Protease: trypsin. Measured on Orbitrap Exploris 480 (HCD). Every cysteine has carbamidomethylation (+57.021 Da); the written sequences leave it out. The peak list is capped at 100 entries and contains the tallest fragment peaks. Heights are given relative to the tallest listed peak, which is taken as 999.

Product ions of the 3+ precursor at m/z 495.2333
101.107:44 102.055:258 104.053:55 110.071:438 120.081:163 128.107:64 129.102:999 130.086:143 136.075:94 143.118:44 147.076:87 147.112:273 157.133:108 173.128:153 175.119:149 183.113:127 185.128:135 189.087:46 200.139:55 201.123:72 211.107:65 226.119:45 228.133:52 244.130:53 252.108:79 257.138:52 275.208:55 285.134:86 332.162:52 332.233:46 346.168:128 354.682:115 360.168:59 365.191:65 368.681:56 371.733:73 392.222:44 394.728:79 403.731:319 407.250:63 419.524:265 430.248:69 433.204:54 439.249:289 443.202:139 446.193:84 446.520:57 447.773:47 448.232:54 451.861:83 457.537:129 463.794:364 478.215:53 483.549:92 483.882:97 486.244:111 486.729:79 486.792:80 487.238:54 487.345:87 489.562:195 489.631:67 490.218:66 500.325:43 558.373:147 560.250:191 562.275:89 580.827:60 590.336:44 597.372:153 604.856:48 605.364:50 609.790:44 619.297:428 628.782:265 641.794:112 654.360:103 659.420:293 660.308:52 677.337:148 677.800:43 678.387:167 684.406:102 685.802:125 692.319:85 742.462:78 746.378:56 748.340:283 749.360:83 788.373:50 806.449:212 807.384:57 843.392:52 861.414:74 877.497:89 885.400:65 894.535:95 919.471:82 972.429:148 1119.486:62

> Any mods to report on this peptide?
Negative.

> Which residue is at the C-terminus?
Arginine (R).

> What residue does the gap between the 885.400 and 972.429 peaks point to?
The two peaks differ by 87.029; this matches serine (S), residue mass 87.032.

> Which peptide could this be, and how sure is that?
LNHFSHEGNCIR (confidence 99%)

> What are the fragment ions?
m/z 175.119: y1
m/z 448.232: y3
m/z 562.275: y4
m/z 619.297: y5
m/z 748.340: y6
m/z 885.400: y7
m/z 443.202: y7^2+
m/z 972.429: y8
m/z 560.250: y9^2+
m/z 628.782: y10^2+
m/z 419.524: y10^3+
m/z 685.802: y11^2+
m/z 457.537: y11^3+
m/z 228.133: b2
m/z 365.191: b3
m/z 368.681: b6^2+
m/z 433.204: b7^2+
m/z 211.107: b2-NH3
m/z 360.168: b6-NH3^2+
m/z 200.139: a2
m/z 489.562: p-NH3^3+
m/z 102.055: immonium E
m/z 110.071: immonium H
m/z 120.081: immonium F
Another precursor seems to contribute: LAM[+15.9949]TAAIRK [z=2] - y1 147.112, b2 185.128, b3 332.162, y5 558.373, y6 659.420, y7 806.449